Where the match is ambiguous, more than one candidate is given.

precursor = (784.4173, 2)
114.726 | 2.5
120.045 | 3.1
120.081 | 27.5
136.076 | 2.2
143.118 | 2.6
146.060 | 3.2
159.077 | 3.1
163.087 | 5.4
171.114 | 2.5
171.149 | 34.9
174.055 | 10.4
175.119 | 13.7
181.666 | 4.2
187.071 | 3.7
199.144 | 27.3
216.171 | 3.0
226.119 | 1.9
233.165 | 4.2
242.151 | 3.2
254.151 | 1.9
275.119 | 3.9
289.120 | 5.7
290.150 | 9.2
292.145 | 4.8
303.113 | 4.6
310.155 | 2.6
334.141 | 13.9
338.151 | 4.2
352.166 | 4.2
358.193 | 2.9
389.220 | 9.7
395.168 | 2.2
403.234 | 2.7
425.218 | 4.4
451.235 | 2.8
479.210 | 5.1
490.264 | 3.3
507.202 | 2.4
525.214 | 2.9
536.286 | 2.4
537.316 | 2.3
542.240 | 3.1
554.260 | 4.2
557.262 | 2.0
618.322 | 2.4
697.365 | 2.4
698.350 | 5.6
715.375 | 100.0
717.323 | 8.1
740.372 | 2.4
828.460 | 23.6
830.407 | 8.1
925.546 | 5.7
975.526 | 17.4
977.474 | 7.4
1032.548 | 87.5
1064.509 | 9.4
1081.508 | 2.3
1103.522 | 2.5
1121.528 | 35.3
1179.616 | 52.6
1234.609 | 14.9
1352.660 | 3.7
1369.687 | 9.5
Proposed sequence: VVW(+3.99)FGFIPQSIDR (90%)
Modified residues: oxidation to kynurenine on W3; Calculated monoisotopic mass: 1566.8195 Da; Intensity explained: 68%; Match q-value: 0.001; From protein: Possible dioxygenase (Rv3161c, O53311); Protein positions: 287-299; Taxon: Mycobacterium tuberculosis; Order not shown by the fragments: none
Fragment annotation: 175.119 -> y1 | 290.150 -> y2 | 403.234 -> y3 | 490.264 -> y4 | 618.322 -> y5 | 715.375 -> y6 | 358.193 -> y6 2+ | 828.460 -> y7 | 975.526 -> y8 | 1032.548 -> y9 | 1179.616 -> y10 | 1369.687 -> y11 | 199.144 -> b2 | 389.220 -> b3 | 536.286 -> b4 | 740.372 -> b6 | 697.365 -> y6-H2O | 698.350 -> y6-NH3 | 1352.660 -> y11-NH3 | 171.149 -> a2 | 226.119 -> internal PQ | 310.155 -> internal W(+3.99)F-CO | 338.151 -> internal W(+3.99)F | 352.166 -> internal FGF | 542.240 -> internal W(+3.99)FGF | 120.081 -> imm F

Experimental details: Organism: Mycobacterium tuberculosis H37Rv. The peptides come from proteins digested with trypsin. Analysis was carried out on Orbitrap Eclipse.